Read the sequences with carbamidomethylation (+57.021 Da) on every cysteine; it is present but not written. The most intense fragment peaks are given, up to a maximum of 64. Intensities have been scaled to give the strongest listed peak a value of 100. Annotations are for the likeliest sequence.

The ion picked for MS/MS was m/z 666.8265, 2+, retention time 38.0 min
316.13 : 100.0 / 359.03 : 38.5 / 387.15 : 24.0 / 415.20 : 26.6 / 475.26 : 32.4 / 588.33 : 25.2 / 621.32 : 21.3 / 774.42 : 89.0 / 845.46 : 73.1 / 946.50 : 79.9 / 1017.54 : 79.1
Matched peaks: b4 387.15; int(WLD) 415.20; y4 475.26; y5 588.33; y6 774.42; y7 845.46; y8 946.50; y9 1017.54
ID: DEAATAWLDVNK
Confidence: secure, 99%
Mods: none | Formula: C58H89N15O21 | Calculated monoisotopic mass: 1331.6357 Da | Cleavages seen: 6 of 11 | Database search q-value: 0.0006 | Order taken from the database: D1-A3, D9-K12

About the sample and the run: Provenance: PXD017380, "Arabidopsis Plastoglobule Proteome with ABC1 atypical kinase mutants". Sample source (organism): Arabidopsis thaliana. The proteins were cleaved with trypsin. Mass spectrometer used: Q Exactive.